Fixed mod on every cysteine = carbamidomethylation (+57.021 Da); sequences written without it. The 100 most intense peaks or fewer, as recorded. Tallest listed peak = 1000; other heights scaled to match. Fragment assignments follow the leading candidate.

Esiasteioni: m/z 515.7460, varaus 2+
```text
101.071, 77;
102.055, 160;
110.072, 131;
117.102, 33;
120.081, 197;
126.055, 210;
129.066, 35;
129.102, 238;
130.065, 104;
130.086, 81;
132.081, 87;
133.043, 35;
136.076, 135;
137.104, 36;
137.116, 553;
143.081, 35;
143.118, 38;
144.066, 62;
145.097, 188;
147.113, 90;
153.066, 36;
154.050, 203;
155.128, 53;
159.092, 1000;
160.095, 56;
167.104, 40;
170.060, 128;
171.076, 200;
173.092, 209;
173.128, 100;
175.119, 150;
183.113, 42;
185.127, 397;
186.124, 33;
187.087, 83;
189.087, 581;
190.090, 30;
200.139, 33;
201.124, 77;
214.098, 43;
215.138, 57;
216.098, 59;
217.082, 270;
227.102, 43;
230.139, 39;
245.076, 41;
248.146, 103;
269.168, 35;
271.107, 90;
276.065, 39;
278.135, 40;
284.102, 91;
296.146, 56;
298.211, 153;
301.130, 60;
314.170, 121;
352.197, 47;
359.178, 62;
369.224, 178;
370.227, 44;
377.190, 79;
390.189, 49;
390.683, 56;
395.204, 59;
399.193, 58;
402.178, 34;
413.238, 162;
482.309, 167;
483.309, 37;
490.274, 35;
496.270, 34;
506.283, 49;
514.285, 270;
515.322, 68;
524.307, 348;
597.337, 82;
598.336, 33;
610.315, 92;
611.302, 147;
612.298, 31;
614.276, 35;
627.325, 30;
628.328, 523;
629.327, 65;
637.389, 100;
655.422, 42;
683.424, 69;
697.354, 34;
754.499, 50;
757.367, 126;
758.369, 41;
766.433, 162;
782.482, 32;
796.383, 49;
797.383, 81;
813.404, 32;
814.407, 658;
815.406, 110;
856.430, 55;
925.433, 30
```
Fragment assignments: 102.055 -> E immonium, 159.092 -> W immonium, 160.095 -> W immonium isotope, 185.127 -> y1, 189.087 -> a2, 190.090 -> a2 isotope, 217.082 -> b2, 314.170 -> y2, 399.193 -> y6-NH3 2+, 402.178 -> WNT internal, 413.238 -> y3, 496.270 -> y4-H2O, 610.315 -> y5-H2O, 611.302 -> y5-NH3, 628.328 -> y5, 629.327 -> y5 isotope, 797.383 -> y6-NH3, 814.407 -> y6, 815.406 -> y6 isotope, 925.433 -> y7-H2O
Putative peptide: SEWNTVER[+10.0083]
Reliability: high
Molecular formula: C37[13C]6H65N9[15N]4O16 | Calculated mass: 1029.4755 Da | Matched intensity: 39% | Bond coverage: 5 of 7 | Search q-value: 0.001 | Species: Homo sapiens | Residues whose order the peaks leave open: S1-E2, N4-T5

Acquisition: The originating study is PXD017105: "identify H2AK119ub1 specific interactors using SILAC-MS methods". The sample under study is from Homo sapiens. Conditions of this sample: strain: HEK293T; material: nuclear extract pull-down; extract: mononucleosome pull-down, in-gel digest; bait: H2AK119ub1 mononucleosome and unmodified H2A mononucleosome mixed. Protein cleavage by trypsin. Run on Q Exactive, fragmented with HCD.